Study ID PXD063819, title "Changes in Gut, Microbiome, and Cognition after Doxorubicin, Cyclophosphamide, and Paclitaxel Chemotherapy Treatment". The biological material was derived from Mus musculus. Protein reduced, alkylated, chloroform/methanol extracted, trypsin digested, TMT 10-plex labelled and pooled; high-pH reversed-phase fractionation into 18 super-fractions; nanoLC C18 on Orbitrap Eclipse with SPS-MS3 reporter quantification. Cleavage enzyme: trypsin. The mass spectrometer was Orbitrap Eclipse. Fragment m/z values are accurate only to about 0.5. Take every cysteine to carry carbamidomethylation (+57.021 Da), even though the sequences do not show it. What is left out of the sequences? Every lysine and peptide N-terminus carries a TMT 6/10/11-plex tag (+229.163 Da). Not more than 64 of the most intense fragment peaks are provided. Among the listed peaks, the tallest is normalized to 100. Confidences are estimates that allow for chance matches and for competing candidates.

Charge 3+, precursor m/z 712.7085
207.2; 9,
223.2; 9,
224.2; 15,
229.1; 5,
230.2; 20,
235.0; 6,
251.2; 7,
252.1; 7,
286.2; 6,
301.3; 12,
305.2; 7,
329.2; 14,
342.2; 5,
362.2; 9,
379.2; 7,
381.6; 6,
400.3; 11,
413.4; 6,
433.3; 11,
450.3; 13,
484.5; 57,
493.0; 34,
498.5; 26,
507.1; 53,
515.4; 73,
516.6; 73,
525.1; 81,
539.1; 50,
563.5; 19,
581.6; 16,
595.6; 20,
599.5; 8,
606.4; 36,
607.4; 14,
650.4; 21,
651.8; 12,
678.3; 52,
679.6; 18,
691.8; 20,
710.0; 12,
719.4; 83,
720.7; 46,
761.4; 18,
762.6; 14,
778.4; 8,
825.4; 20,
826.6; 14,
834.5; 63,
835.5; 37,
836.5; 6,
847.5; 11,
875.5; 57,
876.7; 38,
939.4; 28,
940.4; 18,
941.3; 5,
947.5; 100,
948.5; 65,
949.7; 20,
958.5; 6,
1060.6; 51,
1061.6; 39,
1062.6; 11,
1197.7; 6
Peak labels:
947.5: y9
719.4: y7
515.4: b3
948.5: y9 iso1
834.5: y8
678.3: b4
1060.6: y10
539.1: b7++
1061.6: y10 iso1
835.5: y8 iso1
606.4: y6
939.4: b6
650.4: a4
825.4: b5
595.6: b8++
940.4: b6 iso1
329.2: b1
607.4: y6 iso1
450.3: y4
651.8: b9++
301.3: a1
433.3: y4-NH3
400.3: b2
362.2: y3-NH3
599.5: y11++
305.2: y2-NH3
379.2: y3
1197.7: y11
413.4: b5++
Putative peptide: VADYM[Oxidation]NHLIDIGVAGFR
Est. probability: 99%
Modified residues: oxidation on M5
Chemical formula: C93[13C]4H151N24[15N]O27S
Calculated mass: 2135.1037 Da
Explained intensity: 54%
Precursor neutral mass: 2135.104 Da